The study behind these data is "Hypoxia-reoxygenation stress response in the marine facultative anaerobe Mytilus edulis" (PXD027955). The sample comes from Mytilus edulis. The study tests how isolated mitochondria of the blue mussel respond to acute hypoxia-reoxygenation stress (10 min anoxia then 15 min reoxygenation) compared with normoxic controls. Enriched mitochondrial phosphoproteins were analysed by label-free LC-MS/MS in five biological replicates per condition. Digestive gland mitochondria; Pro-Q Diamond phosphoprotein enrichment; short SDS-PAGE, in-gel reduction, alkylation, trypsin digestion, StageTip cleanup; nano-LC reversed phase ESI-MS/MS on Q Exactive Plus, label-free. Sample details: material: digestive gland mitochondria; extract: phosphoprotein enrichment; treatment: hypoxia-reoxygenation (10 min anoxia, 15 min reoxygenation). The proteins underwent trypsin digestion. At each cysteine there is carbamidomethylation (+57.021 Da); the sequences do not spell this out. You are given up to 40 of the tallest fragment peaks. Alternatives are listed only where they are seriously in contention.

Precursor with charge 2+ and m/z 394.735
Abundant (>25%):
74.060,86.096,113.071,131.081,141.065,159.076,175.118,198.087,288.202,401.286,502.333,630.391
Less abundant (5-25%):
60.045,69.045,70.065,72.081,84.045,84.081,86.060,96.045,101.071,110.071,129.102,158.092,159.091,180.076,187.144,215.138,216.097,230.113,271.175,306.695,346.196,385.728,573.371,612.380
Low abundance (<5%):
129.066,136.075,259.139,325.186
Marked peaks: 175.118 = y1 | 288.202 = y2 | 401.286 = y3 | 502.333 = y4 | 573.371 = y5 | 630.391 = y6 | 159.076 = b2 | 216.097 = b3 | 158.092 = y1-NH3 | 271.175 = y2-NH3 | 612.380 = y6-H2O | 306.695 = y6-H2O²⁺ | 141.065 = b2-H2O | 198.087 = b3-H2O | 131.081 = a2 | 385.728 = precursor-H2O²⁺ | 101.071 = int GA-CO | 129.066 = int GA | 187.144 = int TL-CO | 215.138 = int TL | 230.113 = int TGA | 74.060 = immonium T | 86.096 = immonium L/I
Peptide: GTGATLLR
Confidence: firm
Modifications: none
Chemical formula: C33H61N11O11
Bond coverage: 6 of 7
Organism: Mytilus edulis
Observed mass: 787.455 Da
Order not fixed by the main ion series: G1-T2